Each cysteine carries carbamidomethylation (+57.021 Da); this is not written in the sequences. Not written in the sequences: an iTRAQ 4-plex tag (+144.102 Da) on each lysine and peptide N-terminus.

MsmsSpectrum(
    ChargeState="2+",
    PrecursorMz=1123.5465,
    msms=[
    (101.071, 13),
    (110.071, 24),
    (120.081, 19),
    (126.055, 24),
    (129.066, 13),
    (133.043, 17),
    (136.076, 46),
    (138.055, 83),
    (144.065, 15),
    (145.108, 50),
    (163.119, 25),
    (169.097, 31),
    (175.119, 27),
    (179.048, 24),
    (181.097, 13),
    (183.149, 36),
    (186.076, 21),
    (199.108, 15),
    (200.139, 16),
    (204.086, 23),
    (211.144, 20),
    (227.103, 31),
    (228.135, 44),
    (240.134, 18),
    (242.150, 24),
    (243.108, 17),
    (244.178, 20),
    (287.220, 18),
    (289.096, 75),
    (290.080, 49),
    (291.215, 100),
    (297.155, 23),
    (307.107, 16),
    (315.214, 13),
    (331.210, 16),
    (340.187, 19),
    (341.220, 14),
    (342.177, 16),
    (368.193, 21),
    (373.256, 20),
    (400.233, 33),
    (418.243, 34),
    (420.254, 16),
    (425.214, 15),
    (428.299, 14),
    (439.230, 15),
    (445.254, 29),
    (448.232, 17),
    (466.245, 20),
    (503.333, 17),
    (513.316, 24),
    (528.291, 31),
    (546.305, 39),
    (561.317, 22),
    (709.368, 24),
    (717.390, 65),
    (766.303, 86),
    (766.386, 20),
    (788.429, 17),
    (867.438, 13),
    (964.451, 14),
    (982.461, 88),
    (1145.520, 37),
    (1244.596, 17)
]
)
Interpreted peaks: b8 at 982.461, y2-H2O at 289.096, intact tag at 145.108, y2-NH3 at 290.080, immonium Y at 136.076, b4 at 546.305, b9 at 1145.520, b4-H2O at 528.291, b3 at 445.254, y1 at 179.048, b5 at 709.368, b6 at 766.386, b1 at 244.178, immonium C(cam) at 133.043, b10 at 1244.596, internal-VQN at 342.177, b2 at 331.210, y2 at 307.107, b8-H2O at 964.451, internal-LNL at 341.220, b7 at 867.438, immonium Q at 101.071
Top hit: VSNTYGTDYVQNLNLLQC
Posterior probability: 0.99
Modifications: only the fixed ones
Molecular formula: C94[13C]3H152N25[15N]O33S
Mass error: -1.0 ppm
Explained intensity: 37%
Cleavages seen: 12 of 17
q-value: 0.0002
Observed mass: 2245.078 Da

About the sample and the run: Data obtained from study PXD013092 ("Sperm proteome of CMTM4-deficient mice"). The sample was prepared from Mus musculus. The sample: material: sperm; itraq mix: Cmtm4 knockout and wild type. Proteolysis: trypsin. Tandem mass spectra were obtained on Q Exactive.